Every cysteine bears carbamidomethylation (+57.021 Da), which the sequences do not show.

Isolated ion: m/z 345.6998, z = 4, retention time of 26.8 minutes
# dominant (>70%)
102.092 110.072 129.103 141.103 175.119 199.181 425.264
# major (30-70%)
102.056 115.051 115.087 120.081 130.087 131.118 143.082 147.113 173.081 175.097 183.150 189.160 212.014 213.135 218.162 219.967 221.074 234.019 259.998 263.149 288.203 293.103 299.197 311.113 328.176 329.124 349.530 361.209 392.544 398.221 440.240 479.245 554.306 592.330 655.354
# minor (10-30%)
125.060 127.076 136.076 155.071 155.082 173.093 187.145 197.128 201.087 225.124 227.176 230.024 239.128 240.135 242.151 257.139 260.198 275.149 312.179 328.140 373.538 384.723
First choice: LQK[GG]QLTEHLR (0.99)
Modifications: a diglycine remnant of ubiquitin on K3
Elemental formula: C59H102N20O18
Monoisotopic mass: 1378.7681 Da
Error: +1.4 ppm
Cleavages seen: 7 of 9
Protein match: Coiled-coil domain-containing protein 22 (CCDC22, O60826)
Taxon: Homo sapiens
Residues the ladder does not order: L1-Q2, K3-Q4
Peaks accounted for:
mz,ion
175.119,y1+
288.203,y2+
425.264,y3+
213.135,y3++
554.306,y4+
655.354,y5+
384.723,y6++
242.151,b2+
440.240,y7-NH3++
225.124,b2-NH3+
102.056,imm E
110.072,imm H

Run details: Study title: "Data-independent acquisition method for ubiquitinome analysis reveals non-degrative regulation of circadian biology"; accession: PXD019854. The origin of the sample is Homo sapiens. Recorded for this sample: strain: U2OS; material: cells; treatment: MG132 (proteasome inhibitor); dose: 10 µM; time: 4 h; medium: DMEM with 10% fetal bovine serum; extract: diGly (K-ε-GG) antibody enrichment; fraction: pool P2. The enzyme used for digestion was trypsin. Fragmentation was carried out by HCD, with Q Exactive as the instrument.